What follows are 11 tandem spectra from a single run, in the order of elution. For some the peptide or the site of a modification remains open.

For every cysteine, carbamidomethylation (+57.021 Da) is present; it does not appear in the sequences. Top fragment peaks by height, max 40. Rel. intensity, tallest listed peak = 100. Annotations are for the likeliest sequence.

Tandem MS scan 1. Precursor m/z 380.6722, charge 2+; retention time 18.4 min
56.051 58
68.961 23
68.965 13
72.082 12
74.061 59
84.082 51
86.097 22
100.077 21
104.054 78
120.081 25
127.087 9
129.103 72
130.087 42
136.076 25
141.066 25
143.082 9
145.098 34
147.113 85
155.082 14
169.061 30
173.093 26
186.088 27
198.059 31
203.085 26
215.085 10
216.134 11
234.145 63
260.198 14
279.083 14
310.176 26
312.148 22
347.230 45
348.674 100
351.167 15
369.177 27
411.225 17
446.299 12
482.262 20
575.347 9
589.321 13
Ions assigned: no assignments
Match: not identified

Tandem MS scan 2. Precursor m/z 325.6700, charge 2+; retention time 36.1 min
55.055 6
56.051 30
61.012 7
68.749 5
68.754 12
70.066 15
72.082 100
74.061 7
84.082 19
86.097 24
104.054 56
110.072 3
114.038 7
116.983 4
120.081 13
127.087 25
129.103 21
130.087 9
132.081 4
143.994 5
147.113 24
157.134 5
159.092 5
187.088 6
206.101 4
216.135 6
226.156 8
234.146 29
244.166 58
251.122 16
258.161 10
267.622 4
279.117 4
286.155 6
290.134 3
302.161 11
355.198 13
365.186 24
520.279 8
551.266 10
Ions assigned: no assignments
Match: none found

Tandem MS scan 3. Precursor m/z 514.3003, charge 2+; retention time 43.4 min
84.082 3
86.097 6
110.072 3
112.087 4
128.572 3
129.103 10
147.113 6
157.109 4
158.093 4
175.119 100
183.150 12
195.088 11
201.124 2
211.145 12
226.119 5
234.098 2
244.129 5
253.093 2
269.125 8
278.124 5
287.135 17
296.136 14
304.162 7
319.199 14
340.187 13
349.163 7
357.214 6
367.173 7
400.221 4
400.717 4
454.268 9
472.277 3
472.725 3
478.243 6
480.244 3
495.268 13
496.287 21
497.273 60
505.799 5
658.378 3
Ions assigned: no assignments
Match: unassigned

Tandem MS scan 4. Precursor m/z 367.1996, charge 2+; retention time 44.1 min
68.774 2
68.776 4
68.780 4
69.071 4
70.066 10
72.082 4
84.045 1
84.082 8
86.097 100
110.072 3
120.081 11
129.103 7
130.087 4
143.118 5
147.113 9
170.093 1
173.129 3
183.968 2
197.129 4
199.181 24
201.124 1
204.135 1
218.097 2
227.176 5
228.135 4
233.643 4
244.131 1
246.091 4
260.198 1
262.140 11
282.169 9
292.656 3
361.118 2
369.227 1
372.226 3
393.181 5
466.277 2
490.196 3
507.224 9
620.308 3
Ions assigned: no assignments
Match: unassigned

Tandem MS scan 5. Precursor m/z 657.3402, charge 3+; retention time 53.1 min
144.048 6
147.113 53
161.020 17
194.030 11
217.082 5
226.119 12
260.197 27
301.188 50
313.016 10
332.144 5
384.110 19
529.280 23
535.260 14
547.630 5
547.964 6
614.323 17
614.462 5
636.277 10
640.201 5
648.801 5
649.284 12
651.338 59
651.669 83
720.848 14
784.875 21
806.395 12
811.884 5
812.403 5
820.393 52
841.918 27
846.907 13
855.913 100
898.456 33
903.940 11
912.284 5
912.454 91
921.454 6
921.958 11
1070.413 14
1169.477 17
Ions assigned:
- 855.913: b16++
- 912.454: b17++
- 651.669: p-NH3+++
- 651.338: p-H2O+++
- 147.113: y1+
- 820.393: b15++
- 260.197: y2+
- 784.875: b14++
- 614.323: y17+++
- 720.848: b13++
- 846.907: b16-H2O++
- 903.940: b17-NH3++
- 547.964: y15+++ iso1
- 547.630: y15+++
- 811.884: b15-NH3++
Match: EAEQEAARRAQAEQAALK
Posterior probability: 0.70
Other contenders: anything else (confidence 0.30)

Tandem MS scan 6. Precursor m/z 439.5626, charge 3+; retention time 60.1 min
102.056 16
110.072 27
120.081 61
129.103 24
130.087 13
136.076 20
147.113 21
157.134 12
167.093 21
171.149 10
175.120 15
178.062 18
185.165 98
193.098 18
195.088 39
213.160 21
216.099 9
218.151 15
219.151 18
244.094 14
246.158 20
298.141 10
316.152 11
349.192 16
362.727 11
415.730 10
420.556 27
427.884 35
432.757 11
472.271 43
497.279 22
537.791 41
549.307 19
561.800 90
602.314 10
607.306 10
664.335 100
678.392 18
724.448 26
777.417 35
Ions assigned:
- 561.800: y9++
- 120.081: imm F
- 195.088: b2+
- 110.072: imm H
- 420.556: y10+++
- 497.279: y8++
- 167.093: a2+
- 102.056: imm E
- 175.120: y1+
- 432.757: y7++
Match: GHEESFRVSLR
Posterior probability: 0.90
Formula: C56H89N19O18 | Matched intensity: 31% | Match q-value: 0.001

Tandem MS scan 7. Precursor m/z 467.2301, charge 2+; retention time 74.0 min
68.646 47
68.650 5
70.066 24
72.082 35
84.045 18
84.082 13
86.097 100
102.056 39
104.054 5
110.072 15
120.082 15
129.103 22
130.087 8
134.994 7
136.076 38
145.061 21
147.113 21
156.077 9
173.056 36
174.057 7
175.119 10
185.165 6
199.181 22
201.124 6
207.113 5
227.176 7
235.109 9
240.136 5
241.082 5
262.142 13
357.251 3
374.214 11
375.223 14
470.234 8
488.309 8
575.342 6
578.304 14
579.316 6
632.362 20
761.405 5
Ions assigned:
- 86.097: imm L/I
- 102.056: imm E
- 173.056: b2+
- 129.103: y1-H2O+
- 145.061: a2+
- 147.113: y1+
- 632.362: y5+
- 84.045: imm E-H2O
- 375.223: y3+
- 84.082: imm K-NH3
- 262.142: y2+
- 130.087: y1-NH3+
- 761.405: y6+
Match: GDEKELDK
Posterior probability: 0.85
Other contenders: anything else (confidence 0.15)
Formula: C38H64N10O17 | Matched intensity: 50% | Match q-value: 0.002 | Protein: UPF3 regulator of nonsense transcripts homolog B (yeast) (Upf3b, Q3ULL6)

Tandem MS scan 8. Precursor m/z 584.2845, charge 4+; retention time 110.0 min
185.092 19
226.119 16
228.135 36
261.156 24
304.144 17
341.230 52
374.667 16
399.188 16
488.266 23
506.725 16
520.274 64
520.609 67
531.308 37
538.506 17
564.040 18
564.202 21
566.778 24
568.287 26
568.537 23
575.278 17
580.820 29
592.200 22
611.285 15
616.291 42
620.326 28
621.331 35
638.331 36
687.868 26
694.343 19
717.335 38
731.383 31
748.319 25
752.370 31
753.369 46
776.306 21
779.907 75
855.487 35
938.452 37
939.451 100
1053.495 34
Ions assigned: no assignments
Match: no reliable match

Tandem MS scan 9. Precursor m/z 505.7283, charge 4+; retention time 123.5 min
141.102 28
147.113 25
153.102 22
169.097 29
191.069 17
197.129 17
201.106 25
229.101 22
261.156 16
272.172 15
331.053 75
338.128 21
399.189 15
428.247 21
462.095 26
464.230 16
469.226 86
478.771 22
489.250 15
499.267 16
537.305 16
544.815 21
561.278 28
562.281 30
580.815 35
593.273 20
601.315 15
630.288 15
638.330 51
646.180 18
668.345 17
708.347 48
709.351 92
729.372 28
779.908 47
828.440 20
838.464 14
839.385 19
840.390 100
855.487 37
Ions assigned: no assignments
Match: none found

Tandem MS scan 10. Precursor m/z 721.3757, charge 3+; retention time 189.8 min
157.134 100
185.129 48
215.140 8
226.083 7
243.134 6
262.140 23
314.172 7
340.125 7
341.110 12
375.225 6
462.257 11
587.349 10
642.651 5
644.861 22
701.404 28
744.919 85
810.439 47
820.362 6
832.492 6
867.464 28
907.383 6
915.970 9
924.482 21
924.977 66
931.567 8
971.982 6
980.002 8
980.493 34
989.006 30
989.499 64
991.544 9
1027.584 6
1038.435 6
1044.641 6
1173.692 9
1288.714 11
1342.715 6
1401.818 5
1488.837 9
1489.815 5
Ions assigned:
- 157.134: a2+
- 744.919: y13++
- 924.977: y16++ iso1
- 989.499: y17++ iso1
- 185.129: b2+
- 810.439: y14++
- 980.493: y17-NH3++
- 989.006: y17++
- 867.464: y15++
- 701.404: y12++
- 262.140: y2+
- 644.861: y11++
- 924.482: y16++
- 1288.714: y11+
- 462.257: y4+
- 587.349: y10++
- 915.970: y16-NH3++
- 1488.837: y13+
- 1173.692: y10+
- 215.140: internal LT
- 931.567: y8+
- 980.002: y17-H2O++
- 314.172: b3+
- 243.134: internal LE
- 832.492: y7+
- 375.225: y3+
- 1044.641: y9+
Match: ALENNMSLDEIVRLTSIDK picked at isotope +1
Posterior probability: 0.90
Formula: C91H157N25O33S | Matched intensity: 89%

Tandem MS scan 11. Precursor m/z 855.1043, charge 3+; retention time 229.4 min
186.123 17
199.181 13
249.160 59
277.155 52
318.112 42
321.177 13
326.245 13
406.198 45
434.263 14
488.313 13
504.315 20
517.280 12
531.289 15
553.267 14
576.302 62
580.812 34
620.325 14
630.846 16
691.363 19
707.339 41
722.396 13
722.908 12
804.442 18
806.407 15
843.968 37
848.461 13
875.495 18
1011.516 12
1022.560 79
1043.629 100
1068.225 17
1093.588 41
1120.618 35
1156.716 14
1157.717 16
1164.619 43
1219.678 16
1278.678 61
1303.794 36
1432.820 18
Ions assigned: no assignments
Match: none found

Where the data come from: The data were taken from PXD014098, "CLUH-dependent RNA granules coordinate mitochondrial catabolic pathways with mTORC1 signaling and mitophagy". Sample: Mus musculus. The study asks how the mRNA-binding protein CLUH organises mitochondrial metabolism in liver cells in response to nutrients. Label-free proteomics compared primary hepatocytes from liver-specific Cluh knockout mice and wild-type littermates, under basal glucose-rich medium and after 2 h of HBSS starvation. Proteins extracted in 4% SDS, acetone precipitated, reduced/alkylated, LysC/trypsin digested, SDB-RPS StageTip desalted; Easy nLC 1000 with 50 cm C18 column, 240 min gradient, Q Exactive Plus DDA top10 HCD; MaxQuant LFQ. The sample was digested using trypsin. Method used for fragmentation: HCD.